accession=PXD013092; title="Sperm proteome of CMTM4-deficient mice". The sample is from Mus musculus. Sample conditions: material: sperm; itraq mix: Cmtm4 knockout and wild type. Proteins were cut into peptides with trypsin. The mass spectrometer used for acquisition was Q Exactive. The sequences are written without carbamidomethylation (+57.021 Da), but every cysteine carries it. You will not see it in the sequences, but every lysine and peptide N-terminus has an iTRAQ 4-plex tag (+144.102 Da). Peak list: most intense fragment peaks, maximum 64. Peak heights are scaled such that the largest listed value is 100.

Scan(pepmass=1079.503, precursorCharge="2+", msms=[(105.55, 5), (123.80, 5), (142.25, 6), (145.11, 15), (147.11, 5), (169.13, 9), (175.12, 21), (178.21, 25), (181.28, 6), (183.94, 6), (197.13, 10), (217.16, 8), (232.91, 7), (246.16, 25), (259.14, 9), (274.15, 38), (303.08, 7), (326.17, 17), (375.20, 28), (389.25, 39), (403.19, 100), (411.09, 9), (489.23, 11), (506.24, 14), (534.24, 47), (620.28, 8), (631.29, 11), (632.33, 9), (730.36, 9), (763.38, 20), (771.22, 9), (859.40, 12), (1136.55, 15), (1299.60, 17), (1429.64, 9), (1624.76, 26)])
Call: EEMPVEYMLEMQDITR
Est. probability: 0.99
Not ruled out: n/a
Elemental formula: C89[13C]3H148N21[15N]O31S3
Calculated mass: 2156.9914 Da
Explained intensity: 83%
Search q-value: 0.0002
Protein match: Beta-hexosaminidase subunit alpha (Hexa, P29416)
Position in protein: 393-408
Peak identities: 403.19: b2 | 534.24: b3 | 389.25: y3 | 274.15: b1 | 375.20: a2 | 1624.76: y13 | 246.16: a1 | 175.12: y1 | 763.38: y6 | 326.17: int(PVE) | 1299.60: y10 | 1136.55: y9 | 145.11: tag ion | 506.24: a3 | 859.40: b6 | 489.23: int(PVEY) | 631.29: b4 | 197.13: int(PV) | 169.13: int(PV-CO) | 259.14: y2-NH3 | 730.36: b5 | 632.33: y5 | 620.28: int(PVEYM)